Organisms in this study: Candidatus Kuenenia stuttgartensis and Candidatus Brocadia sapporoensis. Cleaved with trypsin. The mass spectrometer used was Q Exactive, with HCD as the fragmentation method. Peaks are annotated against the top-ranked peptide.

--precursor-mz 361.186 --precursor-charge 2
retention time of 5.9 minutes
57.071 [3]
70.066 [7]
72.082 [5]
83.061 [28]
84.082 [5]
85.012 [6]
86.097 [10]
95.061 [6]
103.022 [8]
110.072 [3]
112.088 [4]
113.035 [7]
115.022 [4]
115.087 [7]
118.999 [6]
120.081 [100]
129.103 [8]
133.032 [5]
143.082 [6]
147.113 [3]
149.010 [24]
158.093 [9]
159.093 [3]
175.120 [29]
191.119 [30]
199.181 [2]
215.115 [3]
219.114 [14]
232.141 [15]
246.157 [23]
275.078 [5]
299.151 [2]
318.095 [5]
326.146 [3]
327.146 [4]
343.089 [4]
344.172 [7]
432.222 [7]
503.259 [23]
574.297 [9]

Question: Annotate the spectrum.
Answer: 175.120 -> y1, 232.141 -> y2, 432.222 -> y4, 503.259 -> y5, 574.297 -> y6, 219.114 -> b2, 158.093 -> y1-NH3, 215.115 -> y2-NH3, 191.119 -> a2, 115.087 -> internal AA-CO, 143.082 -> internal AA, 112.088 -> imm(R-NH3), 120.081 -> imm(F)

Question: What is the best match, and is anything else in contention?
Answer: FAAAEGR (prob. 98%)

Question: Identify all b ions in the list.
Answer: b2.

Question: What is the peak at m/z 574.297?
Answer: The peak at m/z 574.297 is the ion y6, which here means the last 6 residues (AAAEGR), charge 1+.